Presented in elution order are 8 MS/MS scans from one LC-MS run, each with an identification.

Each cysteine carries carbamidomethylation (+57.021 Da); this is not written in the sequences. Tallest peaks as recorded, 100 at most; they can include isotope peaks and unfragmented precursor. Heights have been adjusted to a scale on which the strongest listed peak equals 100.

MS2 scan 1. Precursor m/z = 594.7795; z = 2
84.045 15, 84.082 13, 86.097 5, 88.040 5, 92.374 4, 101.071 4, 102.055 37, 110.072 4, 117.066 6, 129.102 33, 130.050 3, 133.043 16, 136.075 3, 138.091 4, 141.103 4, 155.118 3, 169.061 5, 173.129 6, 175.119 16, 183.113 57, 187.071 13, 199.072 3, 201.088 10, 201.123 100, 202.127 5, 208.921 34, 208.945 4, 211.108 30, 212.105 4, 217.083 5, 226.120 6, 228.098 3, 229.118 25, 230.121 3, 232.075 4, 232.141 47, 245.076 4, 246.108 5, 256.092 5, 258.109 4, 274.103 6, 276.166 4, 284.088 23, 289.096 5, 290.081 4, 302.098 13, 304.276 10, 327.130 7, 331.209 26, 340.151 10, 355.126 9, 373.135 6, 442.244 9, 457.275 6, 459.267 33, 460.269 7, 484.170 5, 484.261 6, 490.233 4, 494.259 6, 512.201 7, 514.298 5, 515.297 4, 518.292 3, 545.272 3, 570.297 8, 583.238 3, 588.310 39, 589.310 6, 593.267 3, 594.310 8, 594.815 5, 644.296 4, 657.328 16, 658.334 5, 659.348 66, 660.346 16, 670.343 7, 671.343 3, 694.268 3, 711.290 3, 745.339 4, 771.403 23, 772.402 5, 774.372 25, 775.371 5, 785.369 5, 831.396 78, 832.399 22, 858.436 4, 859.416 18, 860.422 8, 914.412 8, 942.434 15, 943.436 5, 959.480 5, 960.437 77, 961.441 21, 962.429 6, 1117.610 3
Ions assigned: 175.119 y1 +R, 232.141 y2 +G, 331.209 y3 +V, 459.267 y4 +Q, 588.310 y5 +E, 659.348 y6 +A, 774.372 y7 +D, 831.396 y8 +G, 960.437 y9 +E, 229.118 b2 +EV, 442.244 y4-NH3, 570.297 y5-H2O, 942.434 y9-H2O, 211.108 b2-H2O, 340.151 b3-H2O, 512.201 b5-H2O, 583.238 b6-H2O, 102.055 a1, 201.123 a2, 169.061 int(EG-H2O), 187.071 int(EG), 201.088 int(AE), 258.109 int(EQ), 284.088 int(EGD-H2O), 302.098 int(EGD), 373.135 int(EGDA), 84.045 immonium E-H2O, 88.040 immonium D, 101.071 immonium Q, 202.127 a2 isotope, 230.121 b2 isotope, 460.269 y4 isotope, 589.310 y5 isotope, 660.346 y6 isotope, 775.371 y7 isotope, 832.399 y8 isotope, 943.436 y9-H2O isotope, 961.441 y9 isotope
Suggested sequence: EVEGDAEQVGR
Probability: 0.99
Runners-up: none
Intensity explained: 64%; Species: Toxoplasma gondii; Observed mass: 1187.544 Da

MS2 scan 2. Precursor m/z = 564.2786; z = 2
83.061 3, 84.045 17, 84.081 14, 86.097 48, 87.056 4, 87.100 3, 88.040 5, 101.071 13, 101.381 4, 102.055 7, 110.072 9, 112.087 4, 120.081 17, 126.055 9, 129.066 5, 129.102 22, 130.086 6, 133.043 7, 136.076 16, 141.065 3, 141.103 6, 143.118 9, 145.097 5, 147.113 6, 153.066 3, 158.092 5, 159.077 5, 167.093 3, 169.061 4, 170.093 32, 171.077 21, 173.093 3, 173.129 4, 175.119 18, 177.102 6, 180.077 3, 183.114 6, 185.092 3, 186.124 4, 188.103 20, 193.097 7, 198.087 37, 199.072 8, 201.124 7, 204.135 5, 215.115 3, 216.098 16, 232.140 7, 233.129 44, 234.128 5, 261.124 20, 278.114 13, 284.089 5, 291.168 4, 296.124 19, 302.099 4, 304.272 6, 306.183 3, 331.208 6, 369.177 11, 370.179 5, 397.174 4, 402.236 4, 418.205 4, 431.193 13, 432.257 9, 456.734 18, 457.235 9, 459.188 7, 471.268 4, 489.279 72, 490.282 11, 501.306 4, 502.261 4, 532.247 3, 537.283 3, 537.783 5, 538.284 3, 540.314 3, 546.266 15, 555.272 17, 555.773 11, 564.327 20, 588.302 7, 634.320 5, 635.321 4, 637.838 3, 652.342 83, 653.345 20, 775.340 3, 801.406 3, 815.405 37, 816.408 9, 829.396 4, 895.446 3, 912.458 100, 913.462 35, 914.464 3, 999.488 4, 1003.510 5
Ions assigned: 175.119 y1 +R, 232.140 y2 +G, 331.208 y3 +V, 432.257 y4 +T, 489.279 y5 +G, 652.342 y6 +Y, 815.405 y7 +Y, 912.458 y8 +P, 456.734 y8 2+, 999.488 y9 +S, 216.098 b2 +QS, 158.092 y1-NH3, 215.115 y2-NH3, 471.268 y5-H2O, 198.087 b2-H2O, 199.072 b2-NH3, 296.124 b3-NH3, 459.188 b4-NH3, 101.071 a1, 188.103 a2, 555.272 prec-H2O 2+, 141.065 int(GT-H2O), 159.077 int(GT), 173.129 int(TV-CO), 183.114 int(TV-H2O), 185.092 int(SP), 201.124 int(TV), 233.129 int(PY-CO), 261.124 int(PY), 84.045 immonium Q-NH3, 112.087 immonium R-NH3, 136.076 immonium Y, 457.235 y8 2+ isotope, 490.282 y5 isotope, 555.773 prec-H2O 2+ isotope, 653.345 y6 isotope, 816.408 y7 isotope, 913.462 y8 isotope, 914.464 y8 2nd isotope
Suggested sequence: QSPYYGTVGR
Probability: 0.99
Runners-up: none
Intensity explained: 61%; Species: Toxoplasma gondii; Observed mass: 1126.543 Da

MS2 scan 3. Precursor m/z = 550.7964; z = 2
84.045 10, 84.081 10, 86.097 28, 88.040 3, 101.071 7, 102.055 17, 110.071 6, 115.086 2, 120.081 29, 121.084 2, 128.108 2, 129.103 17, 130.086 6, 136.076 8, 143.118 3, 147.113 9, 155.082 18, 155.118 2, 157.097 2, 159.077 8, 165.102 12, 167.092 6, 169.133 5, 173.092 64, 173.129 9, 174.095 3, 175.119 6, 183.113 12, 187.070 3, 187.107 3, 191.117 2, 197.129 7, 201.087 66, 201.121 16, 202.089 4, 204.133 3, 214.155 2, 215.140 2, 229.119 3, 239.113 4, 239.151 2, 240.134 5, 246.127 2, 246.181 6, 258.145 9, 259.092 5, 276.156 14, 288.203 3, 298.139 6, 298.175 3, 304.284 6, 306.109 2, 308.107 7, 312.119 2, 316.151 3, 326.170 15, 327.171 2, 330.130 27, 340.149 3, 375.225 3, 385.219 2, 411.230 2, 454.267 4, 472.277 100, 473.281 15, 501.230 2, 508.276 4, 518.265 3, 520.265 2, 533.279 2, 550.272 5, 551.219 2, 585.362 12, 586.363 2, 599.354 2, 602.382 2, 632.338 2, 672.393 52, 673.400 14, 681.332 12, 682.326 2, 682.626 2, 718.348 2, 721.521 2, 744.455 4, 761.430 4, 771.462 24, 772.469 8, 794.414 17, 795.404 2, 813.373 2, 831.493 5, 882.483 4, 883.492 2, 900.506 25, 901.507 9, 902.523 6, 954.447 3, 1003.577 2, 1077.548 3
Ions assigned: 147.113 y1 +K, 276.156 y2 +E, 375.225 y3 +V, 472.277 y4 +P, 585.362 y5 +L, 672.393 y6 +S, 771.462 y7 +V, 900.506 y8 +E, 201.087 b2 +AE, 330.130 b3 +E, 129.103 y1-H2O, 130.086 y1-NH3, 258.145 y2-H2O, 454.267 y4-H2O, 312.119 b3-H2O, 173.092 a2, 169.133 int(PV-CO), 187.107 int(VS), 197.129 int(PV), 229.119 int(EV), 259.092 int(EE), 298.139 int(EVS-H2O), 298.175 int(SLP), 316.151 int(EVS), 326.170 int(PVE), 84.045 immonium E-H2O, 84.081 immonium K-NH3, 86.097 immonium L/I, 102.055 immonium E, 174.095 a2 isotope, 202.089 b2 isotope, 327.171 int(PVE) isotope, 473.281 y4 isotope, 586.363 y5 isotope, 673.400 y6 isotope, 772.469 y7 isotope, 901.507 y8 isotope
Suggested sequence: AEEVSLPVEK
Probability: 0.99
Runners-up: none
Intensity explained: 66%; Species: Toxoplasma gondii; Observed mass: 1099.578 Da

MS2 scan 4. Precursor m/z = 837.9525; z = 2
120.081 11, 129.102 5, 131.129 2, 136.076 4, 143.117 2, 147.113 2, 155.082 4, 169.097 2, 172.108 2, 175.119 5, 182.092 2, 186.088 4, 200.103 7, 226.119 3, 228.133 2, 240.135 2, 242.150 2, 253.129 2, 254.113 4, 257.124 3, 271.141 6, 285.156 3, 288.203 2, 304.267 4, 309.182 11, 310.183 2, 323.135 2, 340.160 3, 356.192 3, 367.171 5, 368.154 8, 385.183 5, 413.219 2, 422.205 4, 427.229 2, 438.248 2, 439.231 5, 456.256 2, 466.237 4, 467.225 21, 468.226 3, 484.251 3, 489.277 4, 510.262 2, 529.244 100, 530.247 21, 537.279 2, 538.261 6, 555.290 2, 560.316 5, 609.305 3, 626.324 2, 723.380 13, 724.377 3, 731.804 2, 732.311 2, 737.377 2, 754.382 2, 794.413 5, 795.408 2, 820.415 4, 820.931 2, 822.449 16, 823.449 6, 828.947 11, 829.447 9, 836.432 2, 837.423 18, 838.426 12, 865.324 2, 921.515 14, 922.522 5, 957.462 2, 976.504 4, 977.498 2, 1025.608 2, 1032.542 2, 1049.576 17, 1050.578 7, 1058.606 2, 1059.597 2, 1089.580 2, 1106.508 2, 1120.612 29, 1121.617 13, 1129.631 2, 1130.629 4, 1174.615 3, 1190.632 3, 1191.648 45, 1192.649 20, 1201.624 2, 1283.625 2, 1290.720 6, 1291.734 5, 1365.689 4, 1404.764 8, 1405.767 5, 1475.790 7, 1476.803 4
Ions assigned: 175.119 y1 +R, 288.203 y2 +L, 489.277 y4 +NS, 560.316 y5 +A, 723.380 y6 +Y, 822.449 y7 +V, 921.515 y8 +V, 1049.576 y9 +Q, 1120.612 y10 +A, 1191.648 y11 +A, 1290.720 y12 +V, 1404.764 y13 +N, 1475.790 y14 +A, 200.103 b2 +QA, 271.141 b3 +A, 385.183 b4 +N, 484.251 b5 +V, 555.290 b6 +A, 626.324 b7 +A, 754.382 b8 +Q, 1032.542 y9-NH3, 1174.615 y11-NH3, 182.092 b2-H2O, 253.129 b3-H2O, 254.113 b3-NH3, 367.171 b4-H2O, 368.154 b4-NH3, 466.237 b5-H2O, 467.225 b5-NH3, 537.279 b6-H2O, 538.261 b6-NH3, 609.305 b7-NH3, 172.108 a2, 456.256 a5, 828.947 prec-H2O 2+, 186.088 int(AN), 228.133 int(QV), 242.150 int(VAA), 257.124 int(AAN), 285.156 int(ANV), 356.192 int(AANV), 136.076 immonium Y, 468.226 b5-NH3 isotope, 724.377 y6 isotope, 823.449 y7 isotope, 829.447 prec-H2O 2+ isotope, 922.522 y8 isotope, 1050.578 y9 isotope, 1121.617 y10 isotope, 1192.649 y11 isotope, 1291.734 y12 isotope, 1405.767 y13 isotope, 1476.803 y14 isotope
Suggested sequence: QAANVAAQVVYANSLR
Probability: 0.99
Runners-up: none
Intensity explained: 57%; Species: Toxoplasma gondii; Observed mass: 1673.890 Da

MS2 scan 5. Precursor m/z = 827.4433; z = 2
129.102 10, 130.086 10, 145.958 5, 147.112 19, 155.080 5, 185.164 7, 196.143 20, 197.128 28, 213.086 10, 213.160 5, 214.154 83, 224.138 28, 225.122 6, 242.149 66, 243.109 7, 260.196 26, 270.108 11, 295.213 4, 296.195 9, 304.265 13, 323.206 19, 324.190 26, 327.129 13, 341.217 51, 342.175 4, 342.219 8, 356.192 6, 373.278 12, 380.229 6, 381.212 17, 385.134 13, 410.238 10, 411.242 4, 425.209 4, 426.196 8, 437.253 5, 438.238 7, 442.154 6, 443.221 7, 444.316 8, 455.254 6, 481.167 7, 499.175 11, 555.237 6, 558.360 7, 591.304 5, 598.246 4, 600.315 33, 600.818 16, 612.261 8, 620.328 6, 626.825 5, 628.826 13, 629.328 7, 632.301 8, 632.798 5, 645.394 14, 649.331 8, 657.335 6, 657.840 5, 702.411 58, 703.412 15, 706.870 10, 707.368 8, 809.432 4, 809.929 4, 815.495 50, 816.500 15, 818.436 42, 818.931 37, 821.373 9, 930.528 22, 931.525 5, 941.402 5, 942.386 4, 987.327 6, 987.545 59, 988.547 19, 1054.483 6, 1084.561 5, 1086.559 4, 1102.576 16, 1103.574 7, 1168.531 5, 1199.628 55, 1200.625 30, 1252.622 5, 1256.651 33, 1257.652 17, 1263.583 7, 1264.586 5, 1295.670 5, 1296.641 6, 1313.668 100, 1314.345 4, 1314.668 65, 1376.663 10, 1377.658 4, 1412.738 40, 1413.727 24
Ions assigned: 147.112 y1 +K, 260.196 y2 +L, 373.278 y3 +L, 444.316 y4 +A, 558.360 y5 +N, 645.394 y6 +S, 702.411 y7 +G, 815.495 y8 +L, 930.528 y9 +D, 987.545 y10 +G, 1102.576 y11 +D, 1199.628 y12 +P, 600.315 y12 2+, 1256.651 y13 +G, 628.826 y13 2+, 1313.668 y14 +G, 657.335 y14 2+, 1412.738 y15 +V, 706.870 y15 2+, 242.149 b2 +QL, 341.217 b3 +V, 455.254 b5 +GG, 129.102 y1-H2O, 130.086 y1-NH3, 1084.561 y11-H2O, 591.304 y12-H2O 2+, 1295.670 y14-H2O, 1296.641 y14-NH3, 224.138 b2-H2O, 225.122 b2-NH3, 323.206 b3-H2O, 324.190 b3-NH3, 380.229 b4-H2O, 381.212 b4-NH3, 437.253 b5-H2O, 438.238 b5-NH3, 649.331 b7-H2O, 821.373 b9-H2O, 1263.583 b14-H2O, 1376.663 b15-H2O, 214.154 a2, 818.436 prec-H2O 2+, 155.080 int(GP), 185.164 int(LV-CO), 213.086 int(PD), 213.160 int(LV), 270.108 int(GPD), 327.129 int(GGPD), 385.134 int(PDGD), 555.237 int(PDGDLG), 342.219 b3 isotope, 600.818 y12 2+ isotope, 629.328 y13 2+ isotope, 657.840 y14 2+ isotope, 703.412 y7 isotope, 707.368 y15 2+ isotope, 816.500 y8 isotope, 818.931 prec-H2O 2+ isotope, 931.525 y9 isotope, 988.547 y10 isotope, 1103.574 y11 isotope, 1200.625 y12 isotope, 1257.652 y13 isotope, 1264.586 b14-H2O isotope, 1314.668 y14 isotope, 1377.658 b15-H2O isotope
Suggested sequence: QLVGGPDGDLGSNALLK
Probability: 0.99
Runners-up: none
Intensity explained: 84%; Species: Toxoplasma gondii; Observed mass: 1652.872 Da

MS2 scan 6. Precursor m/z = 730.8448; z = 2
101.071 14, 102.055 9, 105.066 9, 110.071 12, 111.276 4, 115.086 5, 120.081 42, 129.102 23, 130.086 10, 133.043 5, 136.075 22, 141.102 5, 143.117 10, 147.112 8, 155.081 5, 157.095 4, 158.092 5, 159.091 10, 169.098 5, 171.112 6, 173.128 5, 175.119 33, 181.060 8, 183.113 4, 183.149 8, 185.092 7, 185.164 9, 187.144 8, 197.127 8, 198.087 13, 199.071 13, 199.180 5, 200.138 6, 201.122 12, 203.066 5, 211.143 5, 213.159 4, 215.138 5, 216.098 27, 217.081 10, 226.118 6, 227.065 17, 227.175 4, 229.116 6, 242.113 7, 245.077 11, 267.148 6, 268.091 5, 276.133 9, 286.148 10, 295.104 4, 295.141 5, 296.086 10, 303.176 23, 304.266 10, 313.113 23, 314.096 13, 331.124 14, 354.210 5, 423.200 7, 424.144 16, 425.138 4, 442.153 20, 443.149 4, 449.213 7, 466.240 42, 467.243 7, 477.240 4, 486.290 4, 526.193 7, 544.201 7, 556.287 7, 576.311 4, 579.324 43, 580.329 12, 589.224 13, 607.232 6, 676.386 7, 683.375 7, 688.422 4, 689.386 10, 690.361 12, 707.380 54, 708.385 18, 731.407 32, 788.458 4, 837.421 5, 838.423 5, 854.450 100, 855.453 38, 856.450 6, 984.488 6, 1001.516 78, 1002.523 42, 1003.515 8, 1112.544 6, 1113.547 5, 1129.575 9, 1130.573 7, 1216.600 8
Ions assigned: 175.119 y1 +R, 303.176 y2 +Q, 466.240 y3 +Y, 579.324 y4 +L, 707.380 y5 +Q, 854.450 y6 +F, 1001.516 y7 +F, 1129.575 y8 +Q, 1216.600 y9 +S, 245.077 b2 +ED, 607.232 b5 +SQF, 158.092 y1-NH3, 286.148 y2-NH3, 449.213 y3-NH3, 690.361 y5-NH3, 837.421 y6-NH3, 984.488 y7-NH3, 1112.544 y8-NH3, 227.065 b2-H2O, 314.096 b3-H2O, 442.153 b4-H2O, 589.224 b5-H2O, 102.055 a1, 217.081 a2, 198.087 int(SQ-H2O), 203.066 int(DS), 216.098 int(SQ), 267.148 int(FF-CO), 276.133 int(QF), 295.141 int(FF), 313.113 int(DSQ-H2O), 331.124 int(DSQ), 423.200 int(QFF), 101.071 immonium Q, 120.081 immonium F, 136.075 immonium Y, 467.243 y3 isotope, 580.329 y4 isotope, 708.385 y5 isotope, 838.423 y6-NH3 isotope, 855.453 y6 isotope, 856.450 y6 2nd isotope, 1002.523 y7 isotope, 1113.547 y8-NH3 isotope, 1130.573 y8 isotope
Suggested sequence: EDSQFFQLYQR
Probability: 0.99
Runners-up: none
Intensity explained: 68%; Species: Toxoplasma gondii; Observed mass: 1459.675 Da

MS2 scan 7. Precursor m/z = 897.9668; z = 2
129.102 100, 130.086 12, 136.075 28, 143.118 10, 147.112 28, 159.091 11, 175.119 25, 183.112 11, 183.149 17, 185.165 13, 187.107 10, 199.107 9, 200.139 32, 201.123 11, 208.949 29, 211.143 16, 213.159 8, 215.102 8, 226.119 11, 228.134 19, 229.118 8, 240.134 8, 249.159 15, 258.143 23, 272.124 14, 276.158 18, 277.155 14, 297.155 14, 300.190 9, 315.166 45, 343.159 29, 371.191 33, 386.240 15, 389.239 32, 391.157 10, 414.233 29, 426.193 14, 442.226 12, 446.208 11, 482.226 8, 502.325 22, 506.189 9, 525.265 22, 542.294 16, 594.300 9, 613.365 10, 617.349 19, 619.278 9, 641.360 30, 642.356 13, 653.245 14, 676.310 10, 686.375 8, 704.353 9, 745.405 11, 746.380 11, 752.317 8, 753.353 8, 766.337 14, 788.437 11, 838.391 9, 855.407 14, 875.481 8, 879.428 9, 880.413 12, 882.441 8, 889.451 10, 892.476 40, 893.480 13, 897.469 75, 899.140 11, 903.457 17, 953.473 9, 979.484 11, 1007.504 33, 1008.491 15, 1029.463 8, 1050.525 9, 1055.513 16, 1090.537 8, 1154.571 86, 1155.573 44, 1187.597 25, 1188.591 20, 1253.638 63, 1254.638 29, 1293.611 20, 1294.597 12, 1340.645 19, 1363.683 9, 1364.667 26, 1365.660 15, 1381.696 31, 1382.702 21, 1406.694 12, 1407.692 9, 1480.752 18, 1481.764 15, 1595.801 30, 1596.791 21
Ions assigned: 147.112 y1 +K, 276.158 y2 +E, 389.239 y3 +L, 502.325 y4 +I, 617.349 y5 +D, 745.405 y6 +Q, 892.476 y7 +F, 1007.504 y8 +D, 1154.571 y9 +F, 1253.638 y10 +V, 1381.696 y11 +Q, 1480.752 y12 +V, 1595.801 y13 +D, 200.139 b2 +AK, 315.166 b3 +D, 414.233 b4 +V, 542.294 b5 +Q, 641.360 b6 +V, 903.457 b8 +FD, 1050.525 b9 +F, 1293.611 b11 +QD, 1406.694 b12 +I, 129.102 y1-H2O, 130.086 y1-NH3, 258.143 y2-H2O, 1363.683 y11-H2O, 1364.667 y11-NH3, 183.112 b2-NH3, 297.155 b3-H2O, 525.265 b5-NH3, 386.240 a4, 613.365 a6, 889.451 prec-NH3 2+, 187.107 int(DV-CO), 201.123 int(DI-CO), 215.102 int(DV), 228.134 int(VQ), 229.118 int(DI), 343.159 int(DVQ), 391.157 int(DFQ), 442.226 int(DVQV), 506.189 int(DFQD), 893.480 y7 isotope, 1155.573 y9 isotope, 1254.638 y10 isotope, 1365.660 y11-NH3 isotope, 1382.702 y11 isotope, 1407.692 b12 isotope, 1481.764 y12 isotope, 1596.791 y13 isotope
Suggested sequence: AKDVQVFDFQDILEK
Probability: 0.99
Runners-up: none
Intensity explained: 62%; Species: Toxoplasma gondii; Observed mass: 1793.919 Da

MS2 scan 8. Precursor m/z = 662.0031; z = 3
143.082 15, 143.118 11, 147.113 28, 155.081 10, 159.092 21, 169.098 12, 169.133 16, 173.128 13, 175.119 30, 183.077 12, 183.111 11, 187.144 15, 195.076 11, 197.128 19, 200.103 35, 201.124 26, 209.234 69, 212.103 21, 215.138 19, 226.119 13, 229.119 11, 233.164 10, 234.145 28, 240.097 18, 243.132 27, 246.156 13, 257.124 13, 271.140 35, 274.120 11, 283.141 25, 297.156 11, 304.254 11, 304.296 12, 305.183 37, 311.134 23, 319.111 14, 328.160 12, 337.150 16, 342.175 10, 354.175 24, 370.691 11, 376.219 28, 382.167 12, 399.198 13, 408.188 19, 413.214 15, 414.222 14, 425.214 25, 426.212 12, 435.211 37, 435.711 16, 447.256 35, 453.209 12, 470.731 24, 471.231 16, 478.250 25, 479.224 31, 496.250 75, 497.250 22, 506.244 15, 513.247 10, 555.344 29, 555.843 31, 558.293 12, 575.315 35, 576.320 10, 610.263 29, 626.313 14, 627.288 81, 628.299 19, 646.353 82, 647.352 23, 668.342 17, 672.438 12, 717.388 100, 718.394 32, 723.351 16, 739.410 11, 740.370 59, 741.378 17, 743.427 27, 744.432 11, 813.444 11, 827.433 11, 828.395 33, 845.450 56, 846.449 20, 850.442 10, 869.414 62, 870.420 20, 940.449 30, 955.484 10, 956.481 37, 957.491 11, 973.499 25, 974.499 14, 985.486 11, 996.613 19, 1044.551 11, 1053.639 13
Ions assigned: 147.113 y1 +K, 234.145 y2 +S, 305.183 y3 +A, 376.219 y4 +A, 447.256 y5 +A, 575.315 y6 +Q, 646.353 y7 +A, 717.388 y8 +A, 845.450 y9 +Q, 973.499 y10 +Q, 1044.551 y11 +A, 558.293 y12 2+ +A, 212.103 b2 +NP, 283.141 b3 +A, 354.175 b4 +A, 425.214 b5 +A, 496.250 b6 +A, 627.288 b7 +M, 740.370 b8 +L, 869.414 b9 +E, 940.449 b10 +A, 827.433 y9-H2O, 955.484 y10-H2O, 956.481 y10-NH3, 195.076 b2-NH3, 337.150 b4-NH3, 408.188 b5-NH3, 478.250 b6-H2O, 479.224 b6-NH3, 610.263 b7-NH3, 723.351 b8-NH3, 143.082 int(AA), 169.098 int(PA), 200.103 int(AQ), 215.138 int(LE-CO), 243.132 int(LE), 257.124 int(QQ), 271.140 int(AAQ), 274.120 int(AAM), 328.160 int(AQQ), 342.175 int(AAQA), 399.198 int(AAQQ), 513.247 int(PAAAAM), 497.250 b6 isotope, 576.320 y6 isotope, 647.352 y7 isotope, 718.394 y8 isotope, 741.378 b8 isotope, 846.449 y9 isotope, 870.420 b9 isotope, 957.491 y10-NH3 isotope, 974.499 y10 isotope
Suggested sequence: NPAAAAMLEAAQQAAQAAASK
Probability: 0.99
Runners-up: none
Intensity explained: 63%; Species: Toxoplasma gondii; Observed mass: 1982.987 Da

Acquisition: The biological material was derived from Toxoplasma gondii GT1. Sample conditions: material: tachyzoites. Proteolysis: trypsin. Which instrument? Q Exactive.